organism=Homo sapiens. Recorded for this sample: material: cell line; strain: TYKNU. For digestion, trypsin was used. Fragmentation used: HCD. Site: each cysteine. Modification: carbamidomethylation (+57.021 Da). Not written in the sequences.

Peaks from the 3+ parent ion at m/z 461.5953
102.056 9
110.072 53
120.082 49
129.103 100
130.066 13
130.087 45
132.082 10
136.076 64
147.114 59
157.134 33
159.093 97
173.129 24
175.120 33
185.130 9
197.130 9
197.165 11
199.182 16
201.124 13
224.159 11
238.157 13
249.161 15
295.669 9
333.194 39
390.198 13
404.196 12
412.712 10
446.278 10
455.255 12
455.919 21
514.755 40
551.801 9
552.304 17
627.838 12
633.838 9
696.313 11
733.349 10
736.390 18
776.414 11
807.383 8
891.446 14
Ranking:
1. KLIHDGCLLWK (very strong, 99%)
Calculated mass: 1381.7540 Da | Explained intensity: 57% | Bonds covered: 8 of 10 | Protein match: Rho guanine nucleotide exchange factor 2 (ARHGEF2, Q92974) | Location: 472-482 | Protein's organism: Homo sapiens | Observed mass: 1381.764 Da | Stretches of unproven order: G6-C7
Matched peaks: [(110.072, "imm. H"), (129.103, "y1-18"), (130.087, "y1-17"), (147.114, "y1"), (159.093, "imm. W"), (238.157, "b4-17^2"), (295.669, "b5-17^2"), (333.194, "y2"), (404.196, "b7-17^2"), (412.712, "b7^2"), (446.278, "y3"), (455.919, "prec-17^3"), (514.755, "y8^2"), (627.838, "y10^2"), (776.414, "y6"), (807.383, "b7-17"), (891.446, "y7")]